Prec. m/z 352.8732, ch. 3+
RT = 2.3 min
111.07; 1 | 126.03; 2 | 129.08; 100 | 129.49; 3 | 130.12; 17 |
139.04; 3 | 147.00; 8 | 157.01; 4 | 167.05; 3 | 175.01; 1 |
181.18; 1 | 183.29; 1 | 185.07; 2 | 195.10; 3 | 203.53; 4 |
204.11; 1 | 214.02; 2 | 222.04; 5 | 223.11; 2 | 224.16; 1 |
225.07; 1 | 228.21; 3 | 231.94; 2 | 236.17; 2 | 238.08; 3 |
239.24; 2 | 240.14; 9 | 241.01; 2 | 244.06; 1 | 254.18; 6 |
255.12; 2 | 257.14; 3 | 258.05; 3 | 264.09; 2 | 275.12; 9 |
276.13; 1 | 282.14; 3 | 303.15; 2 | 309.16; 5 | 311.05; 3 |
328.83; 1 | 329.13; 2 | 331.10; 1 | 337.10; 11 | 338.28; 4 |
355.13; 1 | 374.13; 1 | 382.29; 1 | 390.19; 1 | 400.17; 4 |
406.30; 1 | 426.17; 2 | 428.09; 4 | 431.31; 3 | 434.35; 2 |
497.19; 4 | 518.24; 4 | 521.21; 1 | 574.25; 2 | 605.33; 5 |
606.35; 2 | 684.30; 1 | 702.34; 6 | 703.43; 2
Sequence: EKPPSSGVKK
Match confidence: 99%
Chemical formula: C46H81N13O15
Theoretical neutral mass: 1055.5975 Da
Backbone bonds with an ion: 7 of 9
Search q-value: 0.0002
Order not fixed by the main ion series: E1-K2, G7-V8
Ion assignments: {"129.08": "y1-H2O", "147.00": "y1", "240.14": "b2-H2O", "257.14": "y2-H2O", "258.05": "b2", "275.12": "y2", "303.15": "y6 2+", "337.10": "b3-H2O", "400.17": "y8 2+", "431.31": "y4", "518.24": "y5", "605.33": "y6", "606.35": "y6 isotope", "702.34": "y7", "703.43": "y7 isotope"}

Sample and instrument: Organism: Homo sapiens. Sample conditions: strain: U2OS; material: cell lysate immunoprecipitate; treatment: untreated control; antibody: control IgG; extract: immunoprecipitation, on-bead digestion. Digestion enzyme: trypsin. MS2 spectra: HCD, acquired on Orbitrap Fusion Lumos. The fragment scans are low resolution (about ±0.5 m/z).